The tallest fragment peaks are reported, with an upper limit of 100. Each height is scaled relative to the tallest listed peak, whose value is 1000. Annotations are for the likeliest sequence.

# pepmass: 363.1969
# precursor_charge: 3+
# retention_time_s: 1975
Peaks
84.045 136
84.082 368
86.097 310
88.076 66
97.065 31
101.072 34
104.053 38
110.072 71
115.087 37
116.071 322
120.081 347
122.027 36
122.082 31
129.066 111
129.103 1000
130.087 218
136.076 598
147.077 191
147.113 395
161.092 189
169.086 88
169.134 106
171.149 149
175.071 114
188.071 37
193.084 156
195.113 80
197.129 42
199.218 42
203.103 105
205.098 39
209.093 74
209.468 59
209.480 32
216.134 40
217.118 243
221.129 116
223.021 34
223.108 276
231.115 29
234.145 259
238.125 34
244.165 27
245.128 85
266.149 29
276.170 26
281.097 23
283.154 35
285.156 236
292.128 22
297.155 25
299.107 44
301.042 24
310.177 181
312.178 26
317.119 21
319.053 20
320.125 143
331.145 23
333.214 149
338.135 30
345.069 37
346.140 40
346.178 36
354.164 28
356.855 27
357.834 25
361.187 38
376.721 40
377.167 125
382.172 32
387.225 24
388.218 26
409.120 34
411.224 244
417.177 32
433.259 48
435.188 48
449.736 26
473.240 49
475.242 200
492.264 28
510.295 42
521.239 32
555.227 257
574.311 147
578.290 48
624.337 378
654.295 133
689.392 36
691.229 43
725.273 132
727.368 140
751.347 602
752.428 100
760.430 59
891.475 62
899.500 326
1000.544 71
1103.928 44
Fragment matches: 147.113 -> y1 | 310.177 -> y2 | 411.224 -> y3 | 510.295 -> y4 | 624.337 -> y5 | 752.428 -> y6 | 376.721 -> y6²⁺ | 899.500 -> y7 | 1000.544 -> y8 | 578.290 -> b5 | 129.103 -> y1-H2O | 130.087 -> y1-NH3 | 147.077 -> y2-NH3²⁺ | 492.264 -> y8-NH3²⁺ | 161.092 -> a2 | 84.082 -> imm(K-NH3) | 120.081 -> imm(F) | 136.076 -> imm(Y)
Plausible peptides:
- STFKNVTYK - almost certain
PTMs: none
Calculated monoisotopic mass: 1086.5710 Da
Precursor mass error: -1.9 ppm
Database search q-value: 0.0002
Protein: Integrin beta-6 (ITGB6, P18564)
Residues: 767-775
Neutral mass: 1086.569 Da
Stretches of unproven order: none

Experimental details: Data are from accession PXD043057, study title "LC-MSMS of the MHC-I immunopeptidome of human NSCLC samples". This sample is of Homo sapiens origin. Sample conditions: material: lung tumor tissue; clinical group: non-small cell lung carcinoma; extract: MHC class I immunoprecipitation (W6/32), eluted peptides. The peptides went into the measurement without being digested by a protease. MS/MS acquired on orbitrap.